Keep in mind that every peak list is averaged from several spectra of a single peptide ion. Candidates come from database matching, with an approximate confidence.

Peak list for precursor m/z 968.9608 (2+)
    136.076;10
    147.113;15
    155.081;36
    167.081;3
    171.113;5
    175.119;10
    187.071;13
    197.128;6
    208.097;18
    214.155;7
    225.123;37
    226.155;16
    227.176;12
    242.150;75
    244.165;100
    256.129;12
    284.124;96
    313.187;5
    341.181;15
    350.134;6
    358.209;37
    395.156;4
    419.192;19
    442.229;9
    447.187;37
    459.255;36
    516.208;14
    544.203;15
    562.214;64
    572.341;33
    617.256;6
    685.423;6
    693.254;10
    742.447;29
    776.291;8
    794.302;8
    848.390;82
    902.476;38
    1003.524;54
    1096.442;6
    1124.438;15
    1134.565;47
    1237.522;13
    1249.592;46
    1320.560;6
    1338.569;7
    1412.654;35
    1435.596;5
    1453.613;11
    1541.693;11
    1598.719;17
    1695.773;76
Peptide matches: {"LQPGEYDMTC[Carbamidomethyl]GLLTNPK": "99%"}
Theoretical neutral mass: 1935.9070 Da | Share of listed intensity explained: 85% | Cleavages seen: 15 of 16 | Order not shown by the fragments: L1-Q2
Peak labels: 136.076 [Imm-Y]; 147.113 [y1]; 155.081 [int PG]; 171.113 [int GL]; 187.071 [int GE]; 214.155 [a2]; 225.123 [b2-NH3]; 226.155 [y2-H2O]; 227.176 [int LL]; 242.150 [b2]; 244.165 [y2]; 284.124 [int PGE]; 341.181 [y3-NH3]; 350.134 [int GEY]; 358.209 [y3]; 442.229 [y4-NH3]; 447.187 [int PGEY]; 459.255 [y4]; 562.214 [int PGEYD]; 572.341 [y5]; 685.423 [y6]; 693.254 [int PGEYDM]; 742.447 [y7]; 848.390 [y15²⁺]; 902.476 [y8]; 1003.524 [y9]; 1134.565 [y10]; 1249.592 [y11]; 1412.654 [y12]; 1541.693 [y13]; 1598.719 [y14]; 1695.773 [y15]

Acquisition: The sample was taken from Escherichia coli. Precursor fragmentation: HCD.